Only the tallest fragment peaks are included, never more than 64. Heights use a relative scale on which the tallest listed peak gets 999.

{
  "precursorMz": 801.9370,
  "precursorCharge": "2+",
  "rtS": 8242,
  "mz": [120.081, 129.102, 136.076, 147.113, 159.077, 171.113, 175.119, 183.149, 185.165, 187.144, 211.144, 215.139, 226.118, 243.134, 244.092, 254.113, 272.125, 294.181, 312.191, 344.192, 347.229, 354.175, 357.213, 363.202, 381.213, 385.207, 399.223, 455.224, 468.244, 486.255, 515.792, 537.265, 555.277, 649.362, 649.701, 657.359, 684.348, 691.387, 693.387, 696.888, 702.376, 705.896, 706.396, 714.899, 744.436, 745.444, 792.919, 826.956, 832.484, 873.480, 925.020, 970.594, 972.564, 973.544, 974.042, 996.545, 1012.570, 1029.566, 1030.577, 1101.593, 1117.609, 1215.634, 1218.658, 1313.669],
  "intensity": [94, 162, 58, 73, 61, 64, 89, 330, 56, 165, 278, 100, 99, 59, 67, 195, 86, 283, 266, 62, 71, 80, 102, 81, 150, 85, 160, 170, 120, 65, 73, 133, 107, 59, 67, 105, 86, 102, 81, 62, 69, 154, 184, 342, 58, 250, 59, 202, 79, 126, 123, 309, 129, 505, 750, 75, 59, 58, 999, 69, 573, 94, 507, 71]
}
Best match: SSPLTSPTSPSTLSLK
Confidence: 99%
Other possibilities: -
PTMs: none
Intensity explained: 57%
Organism: Homo sapiens
Residues whose order the peaks leave open: P7-T8, P10-L13, S14-L15
Peak identities: 147.113: y1, 347.229: y3, 745.444: y7, 832.484: y8, 1030.577: y10, 515.792: y10 2+, 1117.609: y11, 1218.658: y12, 714.899: y14 2+, 272.125: b3, 385.207: b4, 486.255: b5, 129.102: y1-H2O, 1012.570: y10-H2O, 705.896: y14-H2O 2+, 254.113: b3-H2O, 468.244: b5-H2O, 555.277: b6-H2O, 357.213: a4, 792.919: precursor-H2O 2+, 183.149: int(PL-CO), 187.144: int(LT-CO), 211.144: int(PL), 215.139: int(LT), 294.181: int(PLT-H2O), 312.191: int(PLT), 399.223: int(SPLT), 706.396: y14-H2O 2+ iso1

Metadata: The sample was sourced from Homo sapiens. Recorded for this sample: material: peripheral blood mononuclear cell nuclear extract; treatment: none (nuclear proteome); extract: nuclear extract, FASP digest; method: label-free, UPS2 spike-in. Precursors were fragmented using HCD.